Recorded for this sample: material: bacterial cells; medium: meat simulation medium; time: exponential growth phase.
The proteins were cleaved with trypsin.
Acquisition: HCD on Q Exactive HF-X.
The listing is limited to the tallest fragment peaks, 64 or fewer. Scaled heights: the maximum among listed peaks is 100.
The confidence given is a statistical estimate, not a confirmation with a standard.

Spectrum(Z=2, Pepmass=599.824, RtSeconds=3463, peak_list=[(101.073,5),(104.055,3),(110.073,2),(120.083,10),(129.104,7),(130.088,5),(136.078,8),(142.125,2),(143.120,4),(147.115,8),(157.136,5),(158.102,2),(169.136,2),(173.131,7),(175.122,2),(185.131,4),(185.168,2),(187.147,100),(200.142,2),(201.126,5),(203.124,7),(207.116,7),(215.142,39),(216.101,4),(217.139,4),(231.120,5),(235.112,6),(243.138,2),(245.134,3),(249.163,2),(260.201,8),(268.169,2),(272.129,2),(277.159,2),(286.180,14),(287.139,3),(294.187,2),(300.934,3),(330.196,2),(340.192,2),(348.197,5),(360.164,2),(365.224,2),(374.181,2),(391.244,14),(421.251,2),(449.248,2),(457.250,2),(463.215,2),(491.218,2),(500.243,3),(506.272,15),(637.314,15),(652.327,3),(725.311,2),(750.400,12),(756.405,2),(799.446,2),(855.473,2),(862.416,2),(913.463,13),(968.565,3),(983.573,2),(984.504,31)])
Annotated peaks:
147.115  y(1)
260.201  y(2)
391.244  y(3)
506.272  y(4)
637.314  y(5)
750.400  y(6)
913.463  y(7)
984.504  y(8)
215.142  b(2)
286.180  b(3)
449.248  b(4)
129.104  y(1)-H2O
130.088  y(1)-NH3
268.169  b(3)-H2O
187.147  a(2)
421.251  a(4)
157.136  int. LA-CO
185.131  int. LA
207.116  int. AY-CO
217.139  int. LM-CO
235.112  int. AY
245.134  int. LM
249.163  int. YL-CO
277.159  int. YL
348.197  int. LAY
360.164  int. LMN[Deamidated]
104.055  imm M
136.078  imm Y
Leading candidate: TLAYLMN[Deamidated]MLK
Assignment confidence: firm, 99%
Also possible: none found
Elemental formula: C54H91N11O15S2
Calculated mass: 1197.6138 Da
Matched intensity: 76%
Cleavages seen: 8 of 9
From protein: Hypoxanthine phosphoribosyltransferase (hpt, A0A1D2L0M0)
Position in protein: 106-115
Taxon: Brochothrix thermosphacta
Observed mass: 1197.633 Da
Residues whose order the peaks leave open: T1-L2